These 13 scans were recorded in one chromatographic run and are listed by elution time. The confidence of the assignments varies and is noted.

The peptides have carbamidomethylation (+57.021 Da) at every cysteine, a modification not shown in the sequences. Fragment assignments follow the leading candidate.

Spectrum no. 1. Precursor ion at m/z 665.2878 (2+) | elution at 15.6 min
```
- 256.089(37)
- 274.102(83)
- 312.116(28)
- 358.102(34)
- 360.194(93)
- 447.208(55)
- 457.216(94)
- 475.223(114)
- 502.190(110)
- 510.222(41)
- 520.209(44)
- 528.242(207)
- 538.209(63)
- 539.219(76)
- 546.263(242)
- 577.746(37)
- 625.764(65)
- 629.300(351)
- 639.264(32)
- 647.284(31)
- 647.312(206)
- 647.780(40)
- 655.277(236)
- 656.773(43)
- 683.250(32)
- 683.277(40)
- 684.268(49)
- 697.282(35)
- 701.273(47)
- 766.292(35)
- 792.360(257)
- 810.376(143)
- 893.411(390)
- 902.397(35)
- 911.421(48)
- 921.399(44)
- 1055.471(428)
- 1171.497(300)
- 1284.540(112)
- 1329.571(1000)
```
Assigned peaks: -
Rank 1: unassigned

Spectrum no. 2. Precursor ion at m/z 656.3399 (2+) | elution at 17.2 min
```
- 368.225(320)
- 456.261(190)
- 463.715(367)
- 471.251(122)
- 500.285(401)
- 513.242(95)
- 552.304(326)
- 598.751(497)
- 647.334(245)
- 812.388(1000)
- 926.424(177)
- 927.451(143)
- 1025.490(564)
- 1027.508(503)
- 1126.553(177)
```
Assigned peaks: 812.388 is y7; 926.424 is y8 +N; 463.715 is y8++; 1025.490 is y9 +V; 1126.553 is y10 +T; 500.285 is b5; 513.242 is y4-NH3; 368.225 is b4-H2O; 927.451 is b9-H2O; 647.334 is precursor-H2O++
Rank 1: GKTVNPANYGYK
Estimated probability: 90%
Modified residues: none
Molecular formula: C59H90N16O18
Precursor mass error: +2.5 ppm
Backbone bonds with an ion: 4 of 11
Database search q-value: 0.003
Termini: one end was not made by the enzyme

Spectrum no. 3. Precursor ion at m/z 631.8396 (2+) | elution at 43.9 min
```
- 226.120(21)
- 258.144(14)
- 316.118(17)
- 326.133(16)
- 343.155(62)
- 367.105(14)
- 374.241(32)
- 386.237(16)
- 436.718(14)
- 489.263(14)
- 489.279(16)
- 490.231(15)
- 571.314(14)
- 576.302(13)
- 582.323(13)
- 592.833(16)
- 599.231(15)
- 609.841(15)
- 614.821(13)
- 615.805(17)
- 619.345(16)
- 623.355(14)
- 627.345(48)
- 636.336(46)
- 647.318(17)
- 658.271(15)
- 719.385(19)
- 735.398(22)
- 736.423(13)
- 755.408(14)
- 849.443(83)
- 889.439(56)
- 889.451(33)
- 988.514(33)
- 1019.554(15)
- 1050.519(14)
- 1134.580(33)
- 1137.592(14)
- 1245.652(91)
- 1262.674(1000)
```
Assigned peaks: 374.241 is y3 +VQK; 489.263 is y4 +D; 636.336 is y5 +F; 735.398 is y6 +V; 849.443 is y7 +N; 1019.554 is y9 +GI; 1134.580 is y10 +D; 627.345 is b6; 889.439 is b8 +FD; 988.514 is b9 +V; 258.144 is y2-NH3; 226.120 is b2-H2O; 436.718 is b8-NH3++; 1262.674 is precursor; 490.231 is internal FDVQ
Rank 1: KDGINVFDVQK
Estimated probability: 99%
Modified residues: none
Molecular formula: C56H91N15O18
Precursor mass error: -1.6 ppm
Backbone bonds with an ion: 8 of 10
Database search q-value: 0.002
Organism: Flavobacterium johnsoniae
Termini: one end was not made by the enzyme

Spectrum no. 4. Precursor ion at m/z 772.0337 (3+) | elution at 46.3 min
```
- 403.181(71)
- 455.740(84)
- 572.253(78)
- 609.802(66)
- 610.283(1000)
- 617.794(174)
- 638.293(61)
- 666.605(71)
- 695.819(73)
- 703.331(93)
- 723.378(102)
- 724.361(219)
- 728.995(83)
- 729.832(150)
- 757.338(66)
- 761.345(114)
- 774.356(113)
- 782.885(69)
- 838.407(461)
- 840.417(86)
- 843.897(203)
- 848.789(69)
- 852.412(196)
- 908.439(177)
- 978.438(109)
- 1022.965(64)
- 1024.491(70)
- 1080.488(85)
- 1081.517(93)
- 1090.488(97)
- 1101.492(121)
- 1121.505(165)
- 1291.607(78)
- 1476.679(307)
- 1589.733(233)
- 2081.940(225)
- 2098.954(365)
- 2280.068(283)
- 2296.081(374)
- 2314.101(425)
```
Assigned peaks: 610.283 is y5; 723.378 is y6 +I; 838.407 is y7 +N[Deamidated]; 1080.488 is y10 +GNA; 978.438 is y17++; 1121.505 is b10; 617.794 is b11++ +L; 1291.607 is b12 +G; 703.331 is b13++ +N; 1476.679 is b14 +A; 2081.940 is y19-H2O; 729.832 is b14-H2O++; 843.897 is b16-H2O++
Rank 1: LTGSYYHNANLGNAN[Deamidated]IYSANR
Estimated probability: 45%
Other possibilities: LTGSYYHNANLGNANIYSAN[Deamidated]R, 35%

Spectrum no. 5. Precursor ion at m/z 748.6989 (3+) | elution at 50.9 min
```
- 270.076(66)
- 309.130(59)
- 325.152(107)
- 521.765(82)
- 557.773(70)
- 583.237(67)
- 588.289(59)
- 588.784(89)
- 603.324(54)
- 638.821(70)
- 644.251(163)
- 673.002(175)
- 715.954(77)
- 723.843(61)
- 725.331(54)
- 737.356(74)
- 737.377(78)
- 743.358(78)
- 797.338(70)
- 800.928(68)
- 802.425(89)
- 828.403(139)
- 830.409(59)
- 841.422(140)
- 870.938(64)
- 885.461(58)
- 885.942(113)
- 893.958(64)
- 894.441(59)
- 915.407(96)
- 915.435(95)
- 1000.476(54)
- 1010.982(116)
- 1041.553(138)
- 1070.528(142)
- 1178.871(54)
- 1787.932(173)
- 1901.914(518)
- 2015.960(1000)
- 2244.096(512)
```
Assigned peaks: 828.403 is y8; 915.435 is y9 +S; 588.289 is y11++ +PY; 800.928 is y15++; 893.958 is y17++ +GE; 1901.914 is y18 +D; 644.251 is b6; 1000.476 is y19-NH3++; 325.152 is b3-H2O; 797.338 is b8-NH3
Rank 1: NIN[Deamidated]DGEAVRVPYSTATGYTSK
Estimated probability: 40%
Other possibilities: N[Deamidated]INDGEAVRVPYSTATGYTSK, 35%

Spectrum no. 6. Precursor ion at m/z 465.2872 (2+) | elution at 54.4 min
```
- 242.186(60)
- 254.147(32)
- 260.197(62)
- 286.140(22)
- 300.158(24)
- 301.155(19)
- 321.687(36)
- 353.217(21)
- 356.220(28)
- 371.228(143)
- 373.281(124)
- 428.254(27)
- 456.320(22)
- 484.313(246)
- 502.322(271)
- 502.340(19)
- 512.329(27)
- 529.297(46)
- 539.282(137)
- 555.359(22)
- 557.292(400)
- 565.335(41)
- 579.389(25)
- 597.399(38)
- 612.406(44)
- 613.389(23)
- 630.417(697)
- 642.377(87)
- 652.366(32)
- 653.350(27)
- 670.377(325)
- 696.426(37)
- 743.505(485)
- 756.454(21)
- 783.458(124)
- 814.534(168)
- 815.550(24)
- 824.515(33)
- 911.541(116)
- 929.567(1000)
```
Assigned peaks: 260.197 is y2 +LK; 373.281 is y3 +I; 502.322 is y4 +E; 630.417 is y5 +K; 743.505 is y6 +I; 814.534 is y7 +A; 300.158 is b3 +DAI; 428.254 is b4 +K; 557.292 is b5 +E; 670.377 is b6 +I; 783.458 is b7 +L; 242.186 is y2-H2O; 484.313 is y4-H2O; 612.406 is y5-H2O; 613.389 is y5-NH3; 539.282 is b5-H2O; 652.366 is b6-H2O; 653.350 is b6-NH3; 529.297 is a5; 929.567 is precursor; 353.217 is internal IKE-H2O; 356.220 is internal EIL; 371.228 is internal IKE
Rank 1: DAIKEILK
Estimated probability: 98%
Modified residues: none
Molecular formula: C42H76N10O13
Precursor mass error: +0.6 ppm
Backbone bonds with an ion: 7 of 7
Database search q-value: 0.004
Termini: one end was not made by the enzyme

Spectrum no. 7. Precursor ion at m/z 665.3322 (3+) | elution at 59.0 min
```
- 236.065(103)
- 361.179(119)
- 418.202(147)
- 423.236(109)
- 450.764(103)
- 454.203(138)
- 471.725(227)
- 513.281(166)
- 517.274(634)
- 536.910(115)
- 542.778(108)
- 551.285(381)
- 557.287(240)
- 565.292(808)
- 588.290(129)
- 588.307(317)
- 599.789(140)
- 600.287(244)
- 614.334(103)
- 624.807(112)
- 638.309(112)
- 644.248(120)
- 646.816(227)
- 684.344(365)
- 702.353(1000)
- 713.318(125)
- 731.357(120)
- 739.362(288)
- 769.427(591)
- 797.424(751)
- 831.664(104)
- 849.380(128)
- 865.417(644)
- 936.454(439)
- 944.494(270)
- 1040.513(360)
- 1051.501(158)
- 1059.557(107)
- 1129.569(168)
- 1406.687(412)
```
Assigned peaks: 418.202 is y3 +ENR; 517.274 is y4 +V; 588.307 is y5 +A; 702.353 is y6 +N; 865.417 is y7 +Y; 936.454 is y8 +A; 513.281 is b5; 684.344 is b7 +NG; 797.424 is b8 +I; 944.494 is b9 +F; 1129.569 is b11 +NA; 565.292 is b11++; 646.816 is b12++ +Y; 1406.687 is b13 +N; 739.362 is b14++ +A; 1040.513 is b10-H2O; 638.309 is b12-NH3++; 769.427 is a8
Rank 1: AGIRN[Deamidated]NGIFNAYNAVENR
Estimated probability: 60%
Other possibilities: AGIRNN[Deamidated]GIFNAYNAVENR, 35%

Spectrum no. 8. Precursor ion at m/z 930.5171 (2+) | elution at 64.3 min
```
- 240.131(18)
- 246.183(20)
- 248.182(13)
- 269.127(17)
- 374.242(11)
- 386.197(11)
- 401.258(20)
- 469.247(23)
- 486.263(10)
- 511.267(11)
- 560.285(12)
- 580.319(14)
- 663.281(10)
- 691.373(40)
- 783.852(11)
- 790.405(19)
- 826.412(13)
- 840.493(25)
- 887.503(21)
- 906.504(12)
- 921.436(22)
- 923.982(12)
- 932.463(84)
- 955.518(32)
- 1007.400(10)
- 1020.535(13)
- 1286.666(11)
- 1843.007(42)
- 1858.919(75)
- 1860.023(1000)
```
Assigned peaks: 246.183 is y2 +VK; 374.242 is y3 +Q; 1020.535 is y9; 386.197 is b4; 840.493 is b8; 955.518 is b9 +N[Deamidated]; 580.319 is b11++ +GF; 887.503 is y8-H2O; 1860.023 is precursor
Rank 1: SIANVNKLN[Deamidated]GFLVDQVK
Estimated probability: 85%
Modified residues: deamidation on N9
Molecular formula: C83H138N22O26
Precursor mass error: +2.4 ppm
Backbone bonds with an ion: 6 of 16
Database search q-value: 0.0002
Organism: Flavobacterium johnsoniae

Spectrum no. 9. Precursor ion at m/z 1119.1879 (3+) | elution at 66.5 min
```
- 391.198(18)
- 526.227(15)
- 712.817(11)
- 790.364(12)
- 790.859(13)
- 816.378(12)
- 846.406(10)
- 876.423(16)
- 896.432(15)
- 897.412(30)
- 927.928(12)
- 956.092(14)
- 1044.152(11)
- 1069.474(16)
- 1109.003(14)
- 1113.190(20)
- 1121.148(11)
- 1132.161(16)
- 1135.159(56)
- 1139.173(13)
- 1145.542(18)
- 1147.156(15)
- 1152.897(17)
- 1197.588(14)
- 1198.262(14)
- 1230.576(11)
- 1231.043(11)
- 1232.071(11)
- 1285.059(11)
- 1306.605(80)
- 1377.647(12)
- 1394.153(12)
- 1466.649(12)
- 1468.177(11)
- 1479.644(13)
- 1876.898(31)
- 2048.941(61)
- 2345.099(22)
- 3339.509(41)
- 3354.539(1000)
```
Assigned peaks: 896.432 is y8; 1306.605 is y13; 391.198 is b3 +LNY; 846.406 is b7; 1876.898 is b15; 2048.941 is b17 +GD; 1109.003 is b19++ +PA; 2345.099 is b21 +AG; 1113.190 is precursor-NH3+++; 3354.539 is precursor
Rank 1: LNYVNQNYKDYSQFVGDPAAGNPNNFYGGK as its M+1 isotope
Estimated probability: 50%

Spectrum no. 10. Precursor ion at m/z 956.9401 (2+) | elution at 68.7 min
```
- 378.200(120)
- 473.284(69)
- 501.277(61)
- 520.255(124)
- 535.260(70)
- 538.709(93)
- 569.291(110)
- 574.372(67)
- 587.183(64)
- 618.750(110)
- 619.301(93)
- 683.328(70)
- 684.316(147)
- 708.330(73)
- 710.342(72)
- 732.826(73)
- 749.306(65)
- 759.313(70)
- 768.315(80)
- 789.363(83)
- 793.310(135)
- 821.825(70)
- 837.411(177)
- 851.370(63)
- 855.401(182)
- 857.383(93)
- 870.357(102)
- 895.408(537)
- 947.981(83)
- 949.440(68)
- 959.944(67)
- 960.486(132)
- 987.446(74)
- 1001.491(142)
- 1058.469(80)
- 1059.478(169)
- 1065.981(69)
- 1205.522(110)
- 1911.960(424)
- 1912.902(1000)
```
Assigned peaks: 569.291 is y5; 684.316 is y6 +N[Deamidated]; 895.408 is y8 +PN; 1058.469 is y9 +Y; 1205.522 is y10 +F; 732.826 is y12++ +QM; 789.363 is y13++ +L; 708.330 is b6; 855.401 is b7 +F; 837.411 is b7-H2O; 378.200 is internal TYL; 520.255 is internal LQMF
Rank 1: ATYLQMFYPNN[Deamidated]GPHMK
Estimated probability: 55%
Other possibilities: ATYLQMFYPN[Deamidated]NGPHMK, 30%
Organism: Flavobacterium johnsoniae

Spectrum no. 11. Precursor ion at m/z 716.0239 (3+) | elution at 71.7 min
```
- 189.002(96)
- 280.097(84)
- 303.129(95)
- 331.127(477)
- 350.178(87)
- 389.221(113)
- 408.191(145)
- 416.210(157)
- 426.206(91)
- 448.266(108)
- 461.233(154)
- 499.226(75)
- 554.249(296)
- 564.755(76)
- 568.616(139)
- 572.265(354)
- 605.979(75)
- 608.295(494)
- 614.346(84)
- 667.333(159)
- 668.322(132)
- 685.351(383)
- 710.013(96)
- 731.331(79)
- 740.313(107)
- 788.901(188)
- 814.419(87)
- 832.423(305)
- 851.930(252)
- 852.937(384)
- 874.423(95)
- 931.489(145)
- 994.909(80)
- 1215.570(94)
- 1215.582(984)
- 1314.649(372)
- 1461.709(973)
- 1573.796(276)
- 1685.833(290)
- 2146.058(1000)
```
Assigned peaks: 740.313 is y7; 1215.570 is y12; 608.295 is y12++; 1314.649 is y13 +V; 1461.709 is y14 +F; 851.930 is y16++ +QL; 331.127 is b4; 572.265 is b6 +IQ; 685.351 is b7 +L; 832.423 is b8 +F; 931.489 is b9 +V; 1685.833 is y16-NH3; 426.206 is b5-H2O; 554.249 is b6-H2O; 667.333 is b7-H2O; 668.322 is b7-NH3; 814.419 is b8-H2O; 303.129 is a4; 710.013 is precursor-H2O+++; 2146.058 is precursor
Rank 1: SGGEIQLFVPAHLGYGSN[Deamidated]GNK
Estimated probability: 30%
Other possibilities: SGGEIQLFVPAHLGYGSNGN[Deamidated]K, 5%

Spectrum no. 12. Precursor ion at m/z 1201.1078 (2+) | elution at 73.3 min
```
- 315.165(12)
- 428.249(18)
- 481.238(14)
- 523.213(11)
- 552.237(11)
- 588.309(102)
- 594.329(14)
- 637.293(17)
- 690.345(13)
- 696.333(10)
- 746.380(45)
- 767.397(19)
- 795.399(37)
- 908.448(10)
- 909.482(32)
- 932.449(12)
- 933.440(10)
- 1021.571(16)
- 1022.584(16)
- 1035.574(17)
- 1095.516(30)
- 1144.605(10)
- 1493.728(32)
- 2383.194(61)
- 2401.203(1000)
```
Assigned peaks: 588.309 is y5; 746.380 is y7 +GT; 932.449 is y9 +AD; 1095.516 is y10 +Y; 1493.728 is y14; 428.249 is b4; 696.333 is b8; 795.399 is b9 +V; 1021.571 is b11 +IL; 2401.203 is precursor
Rank 1: NTLVN[Ammonia-loss]GGGVILEGVYADGTPNTTR
Estimated probability: 35%

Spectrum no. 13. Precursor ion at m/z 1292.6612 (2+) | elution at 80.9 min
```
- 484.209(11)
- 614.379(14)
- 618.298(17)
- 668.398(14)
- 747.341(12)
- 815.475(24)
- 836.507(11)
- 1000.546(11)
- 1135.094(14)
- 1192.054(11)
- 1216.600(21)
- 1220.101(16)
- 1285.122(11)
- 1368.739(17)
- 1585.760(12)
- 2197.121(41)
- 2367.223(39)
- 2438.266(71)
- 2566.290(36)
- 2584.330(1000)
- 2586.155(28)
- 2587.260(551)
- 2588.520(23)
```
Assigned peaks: 1368.739 is y14; 1216.600 is b11; 2197.121 is b21; 2367.223 is b23 +GL; 2438.266 is b24 +A; 668.398 is y7-NH3; 2584.330 is precursor
Rank 1: LNNIKDNFDAAPEAASVEALIGLAQ
Estimated probability: 60%

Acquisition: Material from Flavobacterium johnsoniae was analysed. Outer membrane or OMV proteins digested by FASP with trypsin; nanoLC (C18 Aurora 25 cm, 60 min gradient) on timsTOF Pro with DDA-PASEF. The sample: medium: CYE medium. Protease used: trypsin. Spectra were acquired on timsTOF Pro.